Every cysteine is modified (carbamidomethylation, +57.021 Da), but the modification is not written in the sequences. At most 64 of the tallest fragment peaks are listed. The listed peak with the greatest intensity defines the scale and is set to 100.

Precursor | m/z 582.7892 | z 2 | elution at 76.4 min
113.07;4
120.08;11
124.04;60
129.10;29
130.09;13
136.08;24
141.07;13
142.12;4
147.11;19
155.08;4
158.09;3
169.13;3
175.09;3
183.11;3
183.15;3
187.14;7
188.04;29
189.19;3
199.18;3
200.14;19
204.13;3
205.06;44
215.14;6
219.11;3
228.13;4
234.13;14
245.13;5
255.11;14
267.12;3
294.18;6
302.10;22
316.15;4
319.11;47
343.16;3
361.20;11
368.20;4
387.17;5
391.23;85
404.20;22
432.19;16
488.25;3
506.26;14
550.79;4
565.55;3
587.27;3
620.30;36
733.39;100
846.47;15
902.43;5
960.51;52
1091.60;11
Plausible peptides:
  GM[Oxidation]NILNDPFK | 99%
Mass error: -0.6 ppm; Intensity explained: 70%; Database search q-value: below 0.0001; From protein: Malolactic enzyme (BSQ49_01295, A0A3S6QM08); Protein positions: 2-11; Protein's organism: Liquorilactobacillus hordei; Residues the ladder does not order: G1-M2
Fragment matches: 733.39 y6, 391.23 y3, 960.51 y8, 319.11 b3, 205.06 b2, 620.30 y5, 129.10 y1-H2O, 404.20 a4, 147.11 y1, 200.14 NI-CO internal, 432.19 b4, 846.47 y7, 506.26 y4, 255.11 b3-CH4SO, 141.07 b2-CH4SO, 130.09 y1-NH3, 120.08 immonium F, 294.18 y2, 245.13 PF internal, 228.13 NI internal, 550.79 precursor-CH4SO++, 343.16 LND internal, 488.25 y4-H2O

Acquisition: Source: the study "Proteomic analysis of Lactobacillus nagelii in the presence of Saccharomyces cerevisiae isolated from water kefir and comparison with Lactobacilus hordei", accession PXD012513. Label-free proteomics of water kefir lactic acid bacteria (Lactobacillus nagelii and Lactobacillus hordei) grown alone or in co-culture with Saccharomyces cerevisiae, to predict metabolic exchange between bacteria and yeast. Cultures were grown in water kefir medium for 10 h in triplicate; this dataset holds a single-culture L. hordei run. Recorded for this sample: organism: Liquorilactobacillus hordei; strain: TMW 1.1822; material: whole culture cells; treatment: none (single culture); time: 10 hour; medium: water kefir medium. The digesting enzyme was trypsin. Measured on Q Exactive HF (HCD).